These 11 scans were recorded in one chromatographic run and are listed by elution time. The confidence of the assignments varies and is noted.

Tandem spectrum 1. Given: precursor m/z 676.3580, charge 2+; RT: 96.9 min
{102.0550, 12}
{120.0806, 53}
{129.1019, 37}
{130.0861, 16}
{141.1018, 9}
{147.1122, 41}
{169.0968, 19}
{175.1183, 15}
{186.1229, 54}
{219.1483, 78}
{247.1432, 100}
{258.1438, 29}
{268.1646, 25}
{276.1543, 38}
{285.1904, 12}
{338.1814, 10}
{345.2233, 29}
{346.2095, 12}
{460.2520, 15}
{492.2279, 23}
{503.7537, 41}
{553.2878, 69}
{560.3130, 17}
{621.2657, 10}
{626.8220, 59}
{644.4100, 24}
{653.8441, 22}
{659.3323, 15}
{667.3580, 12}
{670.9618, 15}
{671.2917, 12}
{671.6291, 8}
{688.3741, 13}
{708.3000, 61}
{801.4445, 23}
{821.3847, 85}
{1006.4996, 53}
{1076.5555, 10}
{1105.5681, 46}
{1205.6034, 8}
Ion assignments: 147.1122 y1 | 276.1543 y2 | 492.2279 y4 | 621.2657 y5 | 708.3000 y6 | 821.3847 y7 | 1006.4996 y8 | 503.7537 y8^2 | 1105.5681 y9 | 553.2878 y9^2 | 626.8220 y10^2 | 247.1432 b2 | 346.2095 b3 | 644.4100 b5 | 1076.5555 b9 | 1205.6034 b10 | 129.1019 y1-H2O | 130.0861 y1-NH3 | 258.1438 y2-H2O | 219.1483 a2 | 285.1904 int. VK[Carbamidomethyl] | 102.0550 Imm-E | 120.0806 Imm-F
Call: VFVK[Carbamidomethyl]ISESEEK
P(correct): 0.90
Other possibilities: nothing close
Modifications: carbamidomethylation on K4

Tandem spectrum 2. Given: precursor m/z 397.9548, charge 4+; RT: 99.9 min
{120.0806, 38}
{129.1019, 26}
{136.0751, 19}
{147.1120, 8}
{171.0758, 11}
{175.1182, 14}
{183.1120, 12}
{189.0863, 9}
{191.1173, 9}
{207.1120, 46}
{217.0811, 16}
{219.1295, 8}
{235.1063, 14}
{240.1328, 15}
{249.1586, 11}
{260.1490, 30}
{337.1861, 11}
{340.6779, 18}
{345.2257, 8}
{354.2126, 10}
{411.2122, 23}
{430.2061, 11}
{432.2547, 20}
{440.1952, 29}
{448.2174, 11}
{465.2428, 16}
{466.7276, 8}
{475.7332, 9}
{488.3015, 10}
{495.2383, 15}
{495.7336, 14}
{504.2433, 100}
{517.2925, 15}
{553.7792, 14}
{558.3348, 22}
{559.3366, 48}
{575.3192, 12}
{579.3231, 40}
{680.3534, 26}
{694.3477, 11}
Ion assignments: none
Call: unknown

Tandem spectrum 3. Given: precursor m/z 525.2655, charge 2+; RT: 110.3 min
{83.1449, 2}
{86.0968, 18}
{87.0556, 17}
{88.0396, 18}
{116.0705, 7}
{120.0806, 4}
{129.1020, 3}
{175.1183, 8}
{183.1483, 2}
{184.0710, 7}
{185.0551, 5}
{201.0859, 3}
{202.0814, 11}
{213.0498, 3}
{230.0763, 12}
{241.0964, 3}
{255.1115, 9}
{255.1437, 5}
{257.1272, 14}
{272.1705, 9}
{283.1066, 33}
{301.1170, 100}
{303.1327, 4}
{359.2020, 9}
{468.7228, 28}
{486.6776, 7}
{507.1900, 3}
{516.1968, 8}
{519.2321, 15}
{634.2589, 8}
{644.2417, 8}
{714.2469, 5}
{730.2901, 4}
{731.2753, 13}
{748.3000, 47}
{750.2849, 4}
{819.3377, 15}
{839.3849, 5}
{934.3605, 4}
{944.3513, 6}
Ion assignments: 175.1183 y1 | 839.3849 y7 | 468.7228 y8^2 | 183.1483 a2 | 86.0968 Imm-L/I
Call: IPN[Deamidated]GELYSR
P(correct): 0.50
Other possibilities: none of these, 0.50

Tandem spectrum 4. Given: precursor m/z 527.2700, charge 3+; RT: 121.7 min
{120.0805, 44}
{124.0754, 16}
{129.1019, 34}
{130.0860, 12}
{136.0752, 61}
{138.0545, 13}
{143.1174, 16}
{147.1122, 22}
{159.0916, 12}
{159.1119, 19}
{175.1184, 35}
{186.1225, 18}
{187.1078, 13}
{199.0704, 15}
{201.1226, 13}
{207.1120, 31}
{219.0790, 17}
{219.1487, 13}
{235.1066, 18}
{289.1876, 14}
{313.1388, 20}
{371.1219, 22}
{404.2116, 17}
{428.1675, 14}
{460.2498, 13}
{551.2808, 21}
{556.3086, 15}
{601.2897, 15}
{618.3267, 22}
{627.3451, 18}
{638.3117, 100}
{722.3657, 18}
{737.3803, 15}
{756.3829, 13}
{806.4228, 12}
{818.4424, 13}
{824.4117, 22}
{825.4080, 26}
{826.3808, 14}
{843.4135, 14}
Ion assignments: 147.1122 y1 | 289.1876 y3 | 404.2116 y4 | 551.2808 y5 | 638.3117 y6 | 737.3803 y7 | 824.4117 y8 | 556.3086 b5 | 627.3451 b6 | 756.3829 b7 | 843.4135 b8 | 129.1019 y1-H2O | 130.0860 y1-NH3 | 201.1226 y2-NH3 | 825.4080 b8-H2O | 826.3808 b8-NH3 | 159.1119 int. SV-CO | 187.1078 int. SV | 207.1120 int. SF-CO | 235.1066 int. SF | 120.0805 Imm-F
Call: [Carbamidomethyl]-GLKAEAESVSFDAAK
P(correct): 0.35
Other possibilities: GLK[Carbamidomethyl]AEAESVSFDAAK, 0.30; GLKAE[Carbamidomethyl]AESVSFDAAK, 0.05; none of these, 0.30
Too few site-determining ions to place the modification firmly.

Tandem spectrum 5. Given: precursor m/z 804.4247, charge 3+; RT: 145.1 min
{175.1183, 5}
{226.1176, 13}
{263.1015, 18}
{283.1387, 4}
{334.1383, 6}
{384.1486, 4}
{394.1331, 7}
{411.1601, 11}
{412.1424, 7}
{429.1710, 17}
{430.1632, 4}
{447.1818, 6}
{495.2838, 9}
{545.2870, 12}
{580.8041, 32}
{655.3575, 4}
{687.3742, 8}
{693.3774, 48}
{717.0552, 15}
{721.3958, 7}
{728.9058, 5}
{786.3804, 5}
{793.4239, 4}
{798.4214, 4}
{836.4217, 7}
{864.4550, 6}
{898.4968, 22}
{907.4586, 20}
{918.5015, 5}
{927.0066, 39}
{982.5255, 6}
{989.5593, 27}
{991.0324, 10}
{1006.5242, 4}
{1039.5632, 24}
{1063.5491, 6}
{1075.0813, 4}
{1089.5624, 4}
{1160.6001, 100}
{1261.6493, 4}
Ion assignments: 175.1183 y1 | 989.5593 y8 | 495.2838 y8^2 | 728.9058 y12^2 | 793.4239 y13^2 | 898.4968 y15^2 | 927.0066 y16^2 | 991.0324 y17^2 | 1039.5632 y18^2 | 693.3774 y18^3 | 1075.0813 y19^2 | 717.0552 y19^3 | 263.1015 b2 | 334.1383 b3 | 918.5015 y16-NH3^2 | 982.5255 y17-NH3^2 | 798.4214 prec-H2O^3 | 283.1387 int. PQG
Call: FDAPQGPIEVRPN[Deamidated]HHISQIVR
P(correct): 0.85
Other possibilities: none of these, 0.15
Modifications: deamidation on N13

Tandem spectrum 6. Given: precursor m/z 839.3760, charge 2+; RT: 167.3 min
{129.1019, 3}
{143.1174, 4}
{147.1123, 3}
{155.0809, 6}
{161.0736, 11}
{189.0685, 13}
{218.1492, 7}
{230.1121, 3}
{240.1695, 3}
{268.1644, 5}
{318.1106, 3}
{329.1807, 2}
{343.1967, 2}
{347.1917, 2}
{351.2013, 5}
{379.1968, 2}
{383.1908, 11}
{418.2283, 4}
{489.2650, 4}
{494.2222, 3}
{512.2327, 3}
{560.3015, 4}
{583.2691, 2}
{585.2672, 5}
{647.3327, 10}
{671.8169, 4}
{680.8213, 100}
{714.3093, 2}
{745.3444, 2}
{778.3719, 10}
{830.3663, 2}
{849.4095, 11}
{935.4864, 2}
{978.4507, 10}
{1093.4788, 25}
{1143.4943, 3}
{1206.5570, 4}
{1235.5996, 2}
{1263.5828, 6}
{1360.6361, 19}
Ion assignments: 147.1123 y1 | 218.1492 y2 | 778.3719 y8 | 849.4095 y9 | 978.4507 y10 | 1093.4788 y11 | 1206.5570 y12 | 1263.5828 y13 | 1360.6361 y14 | 680.8213 y14^2 | 745.3444 y15^2 | 189.0685 b2 | 318.1106 b3 | 585.2672 b6 | 129.1019 y1-H2O | 343.1967 y4-NH3 | 671.8169 y14-H2O^2 | 161.0736 a2 | 830.3663 prec-H2O^2 | 155.0809 int. PG | 268.1644 int. PGI | 383.1908 int. PGID | 512.2327 int. PGIDE | 583.2691 int. PGIDEA
Call: GMEPGIDEAM[Oxidation]T[Formyl]AAAAAK
P(correct): 0.85
Other possibilities: none of these, 0.15
Modifications: oxidation on M10 and formylation on T11

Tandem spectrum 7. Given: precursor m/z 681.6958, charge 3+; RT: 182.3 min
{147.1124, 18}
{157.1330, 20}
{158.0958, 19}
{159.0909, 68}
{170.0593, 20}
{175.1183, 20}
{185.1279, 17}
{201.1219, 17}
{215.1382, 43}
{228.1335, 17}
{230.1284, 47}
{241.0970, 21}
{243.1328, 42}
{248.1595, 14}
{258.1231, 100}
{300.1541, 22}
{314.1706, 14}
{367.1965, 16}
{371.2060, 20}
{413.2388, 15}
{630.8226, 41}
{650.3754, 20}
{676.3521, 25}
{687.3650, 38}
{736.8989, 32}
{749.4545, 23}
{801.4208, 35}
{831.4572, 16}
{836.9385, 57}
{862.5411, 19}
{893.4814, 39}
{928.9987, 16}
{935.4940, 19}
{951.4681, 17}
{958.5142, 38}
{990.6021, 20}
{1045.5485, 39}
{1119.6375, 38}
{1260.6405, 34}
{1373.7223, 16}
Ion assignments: 147.1124 y1 | 248.1595 y2 | 676.3521 y6 | 958.5142 y8 | 1045.5485 y9 | 1260.6405 y11 | 630.8226 y11^2 | 1373.7223 y12 | 687.3650 y12^2 | 736.8989 y13^2 | 801.4208 y14^2 | 836.9385 y15^2 | 893.4814 y16^2 | 928.9987 y17^2 | 258.1231 b2 | 371.2060 b3 | 230.1284 a2 | 157.1330 int. AI-CO | 185.1279 int. AI | 201.1219 int. LS | 300.1541 int. AEV | 314.1706 int. IAE | 413.2388 int. IAEV | 159.0909 Imm-W
Call: WAIAEVLSQSPK[Carbamidomethyl]AEEVTK
P(correct): 0.70
Other possibilities: none of these, 0.30

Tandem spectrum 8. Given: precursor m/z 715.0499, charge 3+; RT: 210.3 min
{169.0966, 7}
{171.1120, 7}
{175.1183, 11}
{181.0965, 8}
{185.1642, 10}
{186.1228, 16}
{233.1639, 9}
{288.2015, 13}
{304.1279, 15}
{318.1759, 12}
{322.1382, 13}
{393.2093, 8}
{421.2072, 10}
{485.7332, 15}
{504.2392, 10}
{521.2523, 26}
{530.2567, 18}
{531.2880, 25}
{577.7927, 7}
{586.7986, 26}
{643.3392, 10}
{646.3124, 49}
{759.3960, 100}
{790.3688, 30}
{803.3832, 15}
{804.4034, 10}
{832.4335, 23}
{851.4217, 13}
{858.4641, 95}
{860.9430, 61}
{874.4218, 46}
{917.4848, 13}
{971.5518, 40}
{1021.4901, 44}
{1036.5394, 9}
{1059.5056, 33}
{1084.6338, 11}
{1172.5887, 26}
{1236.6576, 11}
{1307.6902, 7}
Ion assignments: 175.1183 y1 | 288.2015 y2 | 531.2880 y4 | 646.3124 y5 | 759.3960 y6 | 858.4641 y7 | 971.5518 y8 | 1084.6338 y9 | 790.3688 b7 | 1059.5056 b10 | 530.2567 b10^2 | 1172.5887 b11 | 586.7986 b11^2 | 643.3392 b12^2 | 485.7332 b9-H2O^2 | 521.2523 b10-H2O^2 | 577.7927 b11-H2O^2
Call: VK[Carboxymethyl]FANGDPTALLVIDNELR
P(correct): 0.65
Other possibilities: none of these, 0.35

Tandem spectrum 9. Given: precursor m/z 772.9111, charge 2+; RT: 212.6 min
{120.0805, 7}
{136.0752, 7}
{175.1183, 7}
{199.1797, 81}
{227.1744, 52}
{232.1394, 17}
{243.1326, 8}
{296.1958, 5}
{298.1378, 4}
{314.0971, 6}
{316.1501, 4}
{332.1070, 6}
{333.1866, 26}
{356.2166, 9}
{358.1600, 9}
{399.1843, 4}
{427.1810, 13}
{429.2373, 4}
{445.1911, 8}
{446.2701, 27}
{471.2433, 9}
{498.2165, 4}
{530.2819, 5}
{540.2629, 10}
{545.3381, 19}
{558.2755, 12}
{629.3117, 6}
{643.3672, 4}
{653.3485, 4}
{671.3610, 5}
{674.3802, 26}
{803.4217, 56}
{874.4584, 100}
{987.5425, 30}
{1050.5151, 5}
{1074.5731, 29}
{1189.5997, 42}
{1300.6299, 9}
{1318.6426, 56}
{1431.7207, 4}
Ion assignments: none
Call: unknown

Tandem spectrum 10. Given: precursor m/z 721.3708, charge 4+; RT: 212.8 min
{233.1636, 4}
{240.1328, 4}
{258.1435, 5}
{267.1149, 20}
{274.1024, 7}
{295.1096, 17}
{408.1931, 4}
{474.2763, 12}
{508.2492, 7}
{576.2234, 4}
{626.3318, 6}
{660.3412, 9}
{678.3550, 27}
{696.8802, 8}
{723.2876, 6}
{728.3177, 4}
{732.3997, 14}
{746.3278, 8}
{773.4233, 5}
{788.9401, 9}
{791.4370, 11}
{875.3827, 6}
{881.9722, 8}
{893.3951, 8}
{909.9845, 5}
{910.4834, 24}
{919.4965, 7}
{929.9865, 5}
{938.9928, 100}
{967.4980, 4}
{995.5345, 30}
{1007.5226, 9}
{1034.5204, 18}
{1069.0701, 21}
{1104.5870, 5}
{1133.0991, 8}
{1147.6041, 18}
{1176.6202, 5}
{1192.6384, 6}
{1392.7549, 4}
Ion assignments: 474.2763 y4 | 660.3412 y6 | 773.4233 y7 | 1007.5226 y9 | 1192.6384 y10 | 1392.7549 y12 | 696.8802 y12^2 | 732.3997 y13^2 | 788.9401 y14^2 | 881.9722 y16^2 | 910.4834 y17^2 | 938.9928 y18^2 | 626.3318 y18^3 | 995.5345 y19^2 | 1069.0701 y20^2 | 1104.5870 y21^2 | 1133.0991 y22^2 | 1176.6202 y23^2 | 258.1435 b3 | 746.3278 b9 | 893.3951 b10 | 929.9865 y18-H2O^2 | 240.1328 b3-H2O | 728.3177 b9-H2O | 875.3827 b10-H2O | 274.1024 int. SAD
Call: AVSADSSGAFIGGGELASLK[Carbamidomethyl]SFIADGNKR
P(correct): 0.90
Other possibilities: nothing close
Modifications: carbamidomethylation on K20

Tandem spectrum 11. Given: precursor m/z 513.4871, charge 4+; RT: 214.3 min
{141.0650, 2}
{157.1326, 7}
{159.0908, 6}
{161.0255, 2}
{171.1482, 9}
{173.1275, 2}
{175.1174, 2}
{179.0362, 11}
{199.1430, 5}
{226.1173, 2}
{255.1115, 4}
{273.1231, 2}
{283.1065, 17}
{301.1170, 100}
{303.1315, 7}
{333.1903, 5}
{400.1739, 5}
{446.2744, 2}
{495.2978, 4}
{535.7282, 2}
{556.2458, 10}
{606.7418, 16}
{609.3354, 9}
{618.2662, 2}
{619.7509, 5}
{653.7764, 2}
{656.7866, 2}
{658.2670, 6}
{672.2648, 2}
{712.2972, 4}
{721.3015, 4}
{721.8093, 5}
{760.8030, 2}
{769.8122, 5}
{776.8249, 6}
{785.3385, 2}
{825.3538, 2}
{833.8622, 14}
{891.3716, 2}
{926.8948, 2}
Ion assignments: 333.1903 y2 | 446.2744 y3 | 609.3354 y4 | 721.3015 y11^2 | 785.3385 y12^2 | 833.8622 y13^2 | 891.3716 y14^2 | 926.8948 y15^2 | 199.1430 b2 | 712.2972 y11-H2O^2 | 776.8249 y12-NH3^2 | 825.3538 y13-NH3^2 | 171.1482 a2 | 159.0908 Imm-W | 721.8093 y11^2 isotope
Call: VVADPQESAYNMVYLWK and a potassium ion in place of a proton (+37.956 Da), position not fixed by the fragments
P(correct): 0.90
Other possibilities: nothing close

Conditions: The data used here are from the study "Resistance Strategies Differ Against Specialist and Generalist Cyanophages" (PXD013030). Sample details: organism: Synechococcus; treatment: cyanophage infection. Digest: trypsin. Acquisition: HCD on Q Exactive.